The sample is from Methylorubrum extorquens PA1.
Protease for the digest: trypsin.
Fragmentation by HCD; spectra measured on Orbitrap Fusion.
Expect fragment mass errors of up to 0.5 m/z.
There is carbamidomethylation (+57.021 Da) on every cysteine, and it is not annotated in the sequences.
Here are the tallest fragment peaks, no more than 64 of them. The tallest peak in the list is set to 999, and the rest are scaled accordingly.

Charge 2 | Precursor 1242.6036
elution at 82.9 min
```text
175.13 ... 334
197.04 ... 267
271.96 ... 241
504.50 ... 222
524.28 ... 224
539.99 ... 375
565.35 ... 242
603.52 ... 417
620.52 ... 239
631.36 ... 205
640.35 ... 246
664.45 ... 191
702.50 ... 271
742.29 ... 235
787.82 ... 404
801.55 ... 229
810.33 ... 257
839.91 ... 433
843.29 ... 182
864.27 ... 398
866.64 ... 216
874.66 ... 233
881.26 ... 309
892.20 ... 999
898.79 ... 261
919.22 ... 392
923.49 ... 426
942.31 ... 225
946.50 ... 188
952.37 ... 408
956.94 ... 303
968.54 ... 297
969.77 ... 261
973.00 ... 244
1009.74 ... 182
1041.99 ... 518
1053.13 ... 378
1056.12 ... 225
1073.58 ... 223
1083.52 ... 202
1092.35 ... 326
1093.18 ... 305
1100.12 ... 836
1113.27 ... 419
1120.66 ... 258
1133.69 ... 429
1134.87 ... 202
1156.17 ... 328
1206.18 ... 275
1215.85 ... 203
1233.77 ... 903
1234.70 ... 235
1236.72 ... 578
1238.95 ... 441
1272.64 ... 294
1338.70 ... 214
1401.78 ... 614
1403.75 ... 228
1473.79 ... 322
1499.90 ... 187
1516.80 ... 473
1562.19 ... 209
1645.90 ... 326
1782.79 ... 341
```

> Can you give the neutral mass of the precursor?
The value is 2483.193 Da, the product of (m/z − 1.00728) and 2.

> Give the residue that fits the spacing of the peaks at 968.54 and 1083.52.
Gap of 114.98 observed, consistent with residue mass 115.03 for aspartate (D).

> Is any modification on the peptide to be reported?
No reportable modification.

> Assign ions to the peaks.
175.13 is y1 +R | 565.35 is y5 | 664.45 is y6 +V | 866.64 is y8 +MA | 923.49 is y9 +G | 1133.69 is y11 +PI | 1401.78 is y14 +GPN | 1516.80 is y15 +D | 1645.90 is y16 +E | 1782.79 is y17 +H | 892.20 is y17^2 | 1100.12 is y21^2 | 504.50 is b5 | 603.52 is b6 +V | 702.50 is b7 +V | 968.54 is b9 +HE | 1083.52 is b10 +D | 1499.90 is y15-NH3 | 1233.77 is prec-H2O^2 | 1134.87 is y11 isotope

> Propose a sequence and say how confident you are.
VADAFVVHEDGPNPIGMAVFGADR
How sure: secure

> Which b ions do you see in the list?
b5, b6, b7, b9 and b10.

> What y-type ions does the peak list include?
y1, y5, y6, y8, y9, y11, y14, y15, y16, y17 and y21.

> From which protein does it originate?
Photosynthetic reaction center subunit H (puhA, A0AAX3WH82), residues 136 to 159.

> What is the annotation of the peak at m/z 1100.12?
m/z 1100.12 corresponds to y21^2, i.e. the last 21 residues (AFVVHEDGPNPIGMAVFGADR), charge 2+.